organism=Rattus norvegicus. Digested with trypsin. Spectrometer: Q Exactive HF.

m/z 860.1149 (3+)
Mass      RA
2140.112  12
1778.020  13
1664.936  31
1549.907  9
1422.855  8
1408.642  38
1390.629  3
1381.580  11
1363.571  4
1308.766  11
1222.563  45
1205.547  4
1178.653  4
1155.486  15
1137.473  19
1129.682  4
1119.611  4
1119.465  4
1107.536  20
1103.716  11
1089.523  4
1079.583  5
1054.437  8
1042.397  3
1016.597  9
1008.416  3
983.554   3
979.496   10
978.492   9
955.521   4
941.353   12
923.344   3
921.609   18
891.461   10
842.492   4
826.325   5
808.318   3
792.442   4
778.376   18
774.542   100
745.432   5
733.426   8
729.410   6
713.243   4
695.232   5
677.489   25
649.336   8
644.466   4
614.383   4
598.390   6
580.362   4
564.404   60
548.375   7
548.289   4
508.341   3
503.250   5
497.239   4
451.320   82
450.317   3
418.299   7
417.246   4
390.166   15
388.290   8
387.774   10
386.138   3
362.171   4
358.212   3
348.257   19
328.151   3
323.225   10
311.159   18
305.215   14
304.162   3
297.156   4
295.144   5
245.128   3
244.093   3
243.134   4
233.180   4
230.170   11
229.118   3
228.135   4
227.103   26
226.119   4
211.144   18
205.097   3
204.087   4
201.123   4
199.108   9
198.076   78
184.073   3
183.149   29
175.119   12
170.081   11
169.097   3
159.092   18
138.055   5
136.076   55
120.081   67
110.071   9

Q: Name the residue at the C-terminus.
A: Residue: lysine (K).

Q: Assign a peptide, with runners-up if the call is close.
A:
1. FGYDDDLDLTPEYLFPLLK(+304.21) (confidence 99%)

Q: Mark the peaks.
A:
ion	m/z
y1	451.320
y2	564.404
y3	677.489
y4	774.542
y4²⁺	387.774
y5	921.609
b2	205.097
b6	713.243
b7	826.325
b8	941.353
b9	1054.437
b10	1155.486
b12	1381.580
b6-H2O	695.232
b7-H2O	808.318
b8-H2O	923.344
b10-H2O	1137.473
b12-H2O	1363.571
internal PL-CO	183.149
internal TP	199.108
internal DL-CO	201.123
internal PL	211.144
internal PE	227.103
internal DL	229.118
internal FP	245.128
internal TPE	328.151
internal LFP	358.212
internal PEY	390.166
internal PEYL	503.250
Imm-F	120.081
Imm-Y	136.076
cleaved tag	305.215

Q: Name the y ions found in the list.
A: y1, y2, y3, y4 and y5.

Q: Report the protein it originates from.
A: Mitochondrial Rho GTPase (Rhot1, A1L1L6), residues 287 to 305.

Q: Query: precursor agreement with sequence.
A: That is an error of +0.5 ppm, since the calculated m/z is 860.1144.

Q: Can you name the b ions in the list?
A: b2, b6, b7, b8, b9, b10 and b12.